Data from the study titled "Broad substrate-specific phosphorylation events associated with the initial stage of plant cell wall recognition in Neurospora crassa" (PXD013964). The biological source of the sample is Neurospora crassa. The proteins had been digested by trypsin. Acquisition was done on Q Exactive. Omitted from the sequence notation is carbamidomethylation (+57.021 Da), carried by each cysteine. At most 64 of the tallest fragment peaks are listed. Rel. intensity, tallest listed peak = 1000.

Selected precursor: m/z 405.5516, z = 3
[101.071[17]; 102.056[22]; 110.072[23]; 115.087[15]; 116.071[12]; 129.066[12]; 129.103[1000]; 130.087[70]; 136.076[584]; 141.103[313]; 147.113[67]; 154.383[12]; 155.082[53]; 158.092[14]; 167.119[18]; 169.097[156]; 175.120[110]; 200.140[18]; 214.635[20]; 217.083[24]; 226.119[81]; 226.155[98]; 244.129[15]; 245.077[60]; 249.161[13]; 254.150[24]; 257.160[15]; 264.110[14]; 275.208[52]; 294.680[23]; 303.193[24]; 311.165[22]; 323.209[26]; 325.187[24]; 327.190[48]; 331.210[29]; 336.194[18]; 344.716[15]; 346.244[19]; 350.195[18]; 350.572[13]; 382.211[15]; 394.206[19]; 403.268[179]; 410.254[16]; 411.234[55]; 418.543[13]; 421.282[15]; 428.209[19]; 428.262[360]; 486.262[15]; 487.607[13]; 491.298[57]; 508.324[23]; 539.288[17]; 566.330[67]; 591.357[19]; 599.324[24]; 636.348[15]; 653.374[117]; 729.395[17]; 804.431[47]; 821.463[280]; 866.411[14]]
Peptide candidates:
1) LKDEYYGAKK (confidence 99%)
Theoretical neutral mass: 1213.6343 Da
Precursor mass error: -1.1 ppm
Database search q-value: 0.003
From protein: Nuclear segregation protein (NCU05304, Q7S8Z6)
Position in protein: 245-254
Organism: Neurospora crassa
Neutral mass: 1213.633 Da
Peak annotations: 102.06 (imm(E)), 129.10 (y1-H2O), 130.09 (y1-NH3), 136.08 (imm(Y)), 147.11 (y1), 257.16 (internal GAK), 275.21 (y2), 346.24 (y3), 403.27 (y4), 486.26 (b4), 566.33 (y5), 729.40 (y6)